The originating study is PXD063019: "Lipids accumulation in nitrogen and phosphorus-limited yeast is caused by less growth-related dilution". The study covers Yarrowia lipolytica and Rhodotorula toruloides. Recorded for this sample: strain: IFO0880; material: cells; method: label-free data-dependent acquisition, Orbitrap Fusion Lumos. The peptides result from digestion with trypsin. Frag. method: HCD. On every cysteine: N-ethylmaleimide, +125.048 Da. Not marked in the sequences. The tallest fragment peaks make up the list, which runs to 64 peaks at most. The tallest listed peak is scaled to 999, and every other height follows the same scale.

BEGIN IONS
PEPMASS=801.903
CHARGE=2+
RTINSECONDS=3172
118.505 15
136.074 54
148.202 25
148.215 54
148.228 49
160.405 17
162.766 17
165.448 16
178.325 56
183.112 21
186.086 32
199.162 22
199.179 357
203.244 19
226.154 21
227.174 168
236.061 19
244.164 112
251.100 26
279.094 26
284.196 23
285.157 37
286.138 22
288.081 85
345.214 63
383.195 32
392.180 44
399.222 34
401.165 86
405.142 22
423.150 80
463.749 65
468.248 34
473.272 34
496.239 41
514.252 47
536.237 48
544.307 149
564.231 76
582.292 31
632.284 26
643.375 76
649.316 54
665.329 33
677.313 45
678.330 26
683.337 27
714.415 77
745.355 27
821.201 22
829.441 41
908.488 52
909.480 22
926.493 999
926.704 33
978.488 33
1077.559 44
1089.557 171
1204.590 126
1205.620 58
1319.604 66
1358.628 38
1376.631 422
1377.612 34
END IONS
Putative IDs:
  LLGDDYPDAVAQTPK (prob. 99%)
Elemental formula: C71H111N17O25; Theoretical neutral mass: 1601.7937 Da; Intensity explained: 76%; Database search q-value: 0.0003; Order not shown by the fragments: P14-K15
Ions assigned: imm Y 136.074, a(2) 199.179, y(2)-H2O 226.154, b(2) 227.174, y(2) 244.164, b(3) 284.196, int(LGD) 286.138, int(GDD) 288.081, y(3) 345.214, int(PDAV) 383.195, b(4) 399.222, int(LGDD) 401.165, y(9)++ 463.749, y(4) 473.272, b(5)-H2O 496.239, b(5) 514.252, y(5) 544.307, y(6) 643.375, a(6) 649.316, b(6) 677.313, y(7) 714.415, y(14)++ 745.355, y(8) 829.441, y(9)-H2O 908.488, y(9)-NH3 909.480, y(9) 926.493, y(10) 1089.557, y(11) 1204.590, y(12) 1319.604, y(13)-H2O 1358.628, y(13) 1376.631